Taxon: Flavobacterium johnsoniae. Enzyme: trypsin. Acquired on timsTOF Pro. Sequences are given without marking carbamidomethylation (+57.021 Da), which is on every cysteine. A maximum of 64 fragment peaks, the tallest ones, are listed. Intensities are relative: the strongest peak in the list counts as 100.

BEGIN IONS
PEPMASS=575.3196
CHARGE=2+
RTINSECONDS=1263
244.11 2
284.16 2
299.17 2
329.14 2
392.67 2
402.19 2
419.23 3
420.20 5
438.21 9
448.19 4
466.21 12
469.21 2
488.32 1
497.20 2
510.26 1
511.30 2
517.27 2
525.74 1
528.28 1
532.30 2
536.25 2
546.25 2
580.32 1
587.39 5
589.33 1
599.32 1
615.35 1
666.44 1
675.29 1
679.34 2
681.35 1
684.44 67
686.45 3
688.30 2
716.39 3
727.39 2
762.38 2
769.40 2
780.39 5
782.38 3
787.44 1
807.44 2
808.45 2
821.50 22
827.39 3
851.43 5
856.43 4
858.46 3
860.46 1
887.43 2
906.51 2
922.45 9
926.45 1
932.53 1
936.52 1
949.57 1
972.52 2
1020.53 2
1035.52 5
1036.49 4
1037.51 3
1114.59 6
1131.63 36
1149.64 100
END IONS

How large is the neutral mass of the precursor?
1148.625 Da, found by subtracting 1.00728 from the m/z and multiplying the difference by 2.

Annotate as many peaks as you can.
488.32 → y4+
587.39 → y5+
684.44 → y6+
821.50 → y7+
949.57 → y8+
329.14 → b3+
466.21 → b4+
666.44 → y6-H2O+
932.53 → y8-NH3+
448.19 → b4-H2O+
438.21 → a4+
1149.64 → parent+
284.16 → internal PVS

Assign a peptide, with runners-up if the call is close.
#1 EAQHPVSILR: 99%

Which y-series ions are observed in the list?
y4, y5, y6, y7 and y8.

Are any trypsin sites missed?
Zero missed sites.

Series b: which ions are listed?
b3 and b4.

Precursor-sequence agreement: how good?
We calculate m/z 575.3224, so the error is -4.8 ppm.